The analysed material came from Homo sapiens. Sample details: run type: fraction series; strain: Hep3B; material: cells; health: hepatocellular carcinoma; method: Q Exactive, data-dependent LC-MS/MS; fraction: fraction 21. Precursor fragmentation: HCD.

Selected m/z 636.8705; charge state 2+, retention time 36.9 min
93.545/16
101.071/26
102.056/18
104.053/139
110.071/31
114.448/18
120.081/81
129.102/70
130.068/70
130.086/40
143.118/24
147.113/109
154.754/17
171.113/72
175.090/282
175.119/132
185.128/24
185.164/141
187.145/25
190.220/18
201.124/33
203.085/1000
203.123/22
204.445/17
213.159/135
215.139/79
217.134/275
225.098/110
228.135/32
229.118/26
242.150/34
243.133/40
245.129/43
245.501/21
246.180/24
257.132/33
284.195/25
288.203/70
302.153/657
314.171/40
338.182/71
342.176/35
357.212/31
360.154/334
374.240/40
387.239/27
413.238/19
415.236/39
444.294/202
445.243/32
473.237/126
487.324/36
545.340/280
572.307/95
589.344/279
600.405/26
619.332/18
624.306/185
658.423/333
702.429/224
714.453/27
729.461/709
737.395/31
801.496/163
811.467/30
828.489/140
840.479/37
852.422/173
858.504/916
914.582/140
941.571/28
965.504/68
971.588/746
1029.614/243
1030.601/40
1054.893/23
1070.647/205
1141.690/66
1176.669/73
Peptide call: MAVLEALTGVLR
Certainty: 99%
Calculated mass: 1271.7271 Da | Bonds covered: 10 of 11 | Protein: Importin-4 (IPO4, Q8TEX9) | Residues: 769-780 | Protein's organism: Homo sapiens | Order not fixed by the main ion series: G9-V10
Ions assigned: 175.119 -> y1; 288.203 -> y2; 444.294 -> y4; 545.340 -> y5; 658.423 -> y6; 729.461 -> y7; 858.504 -> y8; 971.588 -> y9; 1070.647 -> y10; 1141.690 -> y11; 203.085 -> b2; 302.153 -> b3; 415.236 -> b4; 175.090 -> a2; 387.239 -> a4; 143.118 -> internal AV-CO; 171.113 -> internal AV; 185.128 -> internal AL; 185.164 -> internal VL-CO; 187.145 -> internal LT-CO; 213.159 -> internal VL; 215.139 -> internal LT; 243.133 -> internal LE; 284.195 -> internal AVL; 314.171 -> internal LEA; 413.238 -> internal AVLE; 102.056 -> imm(E); 104.053 -> imm(M)